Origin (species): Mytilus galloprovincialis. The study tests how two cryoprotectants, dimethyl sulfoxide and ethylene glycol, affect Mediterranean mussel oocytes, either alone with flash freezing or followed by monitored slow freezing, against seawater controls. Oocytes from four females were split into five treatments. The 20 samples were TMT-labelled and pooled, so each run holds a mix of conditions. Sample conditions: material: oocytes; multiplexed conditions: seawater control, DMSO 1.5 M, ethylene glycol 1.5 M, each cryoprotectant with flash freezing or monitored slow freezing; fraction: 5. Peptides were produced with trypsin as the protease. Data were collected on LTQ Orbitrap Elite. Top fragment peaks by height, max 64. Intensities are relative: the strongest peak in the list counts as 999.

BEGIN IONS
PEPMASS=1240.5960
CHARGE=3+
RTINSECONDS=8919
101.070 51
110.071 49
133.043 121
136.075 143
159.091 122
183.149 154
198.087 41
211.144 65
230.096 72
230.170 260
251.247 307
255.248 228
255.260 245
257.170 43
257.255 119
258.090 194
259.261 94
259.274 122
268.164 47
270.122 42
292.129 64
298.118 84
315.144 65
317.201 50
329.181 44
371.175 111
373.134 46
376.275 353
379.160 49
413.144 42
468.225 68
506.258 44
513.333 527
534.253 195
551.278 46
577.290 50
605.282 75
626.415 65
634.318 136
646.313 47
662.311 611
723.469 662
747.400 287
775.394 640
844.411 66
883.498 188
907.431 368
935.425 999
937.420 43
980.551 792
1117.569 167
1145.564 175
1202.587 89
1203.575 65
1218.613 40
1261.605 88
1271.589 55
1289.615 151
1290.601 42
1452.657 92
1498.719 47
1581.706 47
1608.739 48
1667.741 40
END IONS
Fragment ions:
376.275	y1
513.333	y2
257.170	y2²⁺
626.415	y3
723.469	y4
883.498	y5
980.551	y6
317.201	b1
534.253	b3
662.311	b4
775.394	b5
935.425	b6
1145.564	b8
1202.587	b9
1289.615	b10
506.258	a3
634.318	a4
747.400	a5
907.431	a6
1117.569	a8
183.149	int(PI-CO)
211.144	int(PI)
230.096	int(C(+57.02)P-CO)
258.090	int(C(+57.02)P)
268.164	int(PIG)
292.129	int(YQ)
315.144	int(QW)
329.181	int(QSL)
371.175	int(IC(+57.02)P)
373.134	int(QDE)
379.160	int(SYQ)
468.225	int(IPC(+57.02)P)
605.282	int(PC(+57.02)PLH)
646.313	int(PIGSYQ)
101.070	imm. Q
110.071	imm. H
133.043	imm. C(cam)
136.075	imm. Y
159.091	imm. W
230.170	cleaved tag
Candidate sequences:
- (+229.16)-SGC(+57.02)QIC(+57.02)PIGSYQSLQWQDEC(+57.02)IPC(+57.02)PLHK(+229.16) - 99%
Modifications: a TMT 6/10/11-plex tag on the N-terminus, carbamidomethylation on C3, carbamidomethylation on C6, carbamidomethylation on C20, carbamidomethylation on C23 and a TMT 6/10/11-plex tag on K27; Chemical formula: C155[13C]8H253N41[15N]2O48S4; Theoretical neutral mass: 3718.7770 Da; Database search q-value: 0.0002; Source protein: Uncharacterized protein (MGAL_10B058600, A0A8B6F3H4); Protein positions: 1317-1343; Protein's organism: Mytilus galloprovincialis; Precursor neutral mass: 3718.766 Da